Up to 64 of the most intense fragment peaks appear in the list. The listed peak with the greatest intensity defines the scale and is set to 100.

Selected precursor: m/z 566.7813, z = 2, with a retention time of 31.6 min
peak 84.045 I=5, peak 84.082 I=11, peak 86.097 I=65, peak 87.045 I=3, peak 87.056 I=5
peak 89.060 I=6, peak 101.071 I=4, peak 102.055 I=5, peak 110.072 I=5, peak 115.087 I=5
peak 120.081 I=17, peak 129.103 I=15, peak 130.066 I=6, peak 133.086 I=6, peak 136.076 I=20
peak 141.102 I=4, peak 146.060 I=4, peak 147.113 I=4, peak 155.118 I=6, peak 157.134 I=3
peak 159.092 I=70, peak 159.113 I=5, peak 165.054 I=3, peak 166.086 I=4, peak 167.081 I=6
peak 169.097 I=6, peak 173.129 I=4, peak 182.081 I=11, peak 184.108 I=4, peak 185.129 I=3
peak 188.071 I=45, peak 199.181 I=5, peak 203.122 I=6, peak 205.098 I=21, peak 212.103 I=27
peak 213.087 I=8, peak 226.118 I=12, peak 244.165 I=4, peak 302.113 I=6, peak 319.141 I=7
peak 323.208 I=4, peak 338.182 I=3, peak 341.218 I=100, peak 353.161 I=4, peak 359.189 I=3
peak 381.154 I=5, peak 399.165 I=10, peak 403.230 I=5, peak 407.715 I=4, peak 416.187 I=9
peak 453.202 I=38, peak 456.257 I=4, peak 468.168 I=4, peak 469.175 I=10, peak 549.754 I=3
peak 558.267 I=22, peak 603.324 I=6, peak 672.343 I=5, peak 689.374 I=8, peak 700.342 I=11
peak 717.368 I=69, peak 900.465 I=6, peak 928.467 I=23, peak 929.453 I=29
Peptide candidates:
1. IARDFNPNW [99%]
Modifications: none
Molecular formula: C52H73N15O14
Calculated monoisotopic mass: 1131.5461 Da
Precursor error: +1.7 ppm
Intensity explained: 47%
Bond coverage: 6 of 8
Source protein: DNA damage-binding protein 1 (DDB1, Q16531)
Precursor neutral mass: 1131.548 Da
Residues whose order the peaks leave open: I1-A2, R3-D4
Peaks accounted for: y1 (205.10), y2 (319.14), b2 (185.13), b4 (456.26), b5 (603.32), b6 (717.37), b6²⁺ (359.19), b7²⁺ (407.72), b8 (928.47), y2-NH3 (302.11), y3-NH3 (399.17), b6-NH3 (700.34), a2 (157.13), a6 (689.37), a8 (900.47), parent-NH3²⁺ (558.27), int(NP-CO) (184.11), int(NP) (212.10), imm. L/I (86.10), imm. N (87.06), imm. F (120.08), imm. W (159.09)

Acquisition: The sample under study is from Homo sapiens. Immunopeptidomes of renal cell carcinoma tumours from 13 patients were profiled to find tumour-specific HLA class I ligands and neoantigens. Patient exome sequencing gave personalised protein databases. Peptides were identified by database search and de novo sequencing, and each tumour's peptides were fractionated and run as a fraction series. Sample conditions: material: kidney tumour tissue; clinical group: renal cell carcinoma; extract: HLA class I immunopeptides (W6/32 immunoprecipitation); fraction: 3. Was there a digestion step? No, the peptides were measured without protease treatment. Instrument = Q Exactive HF.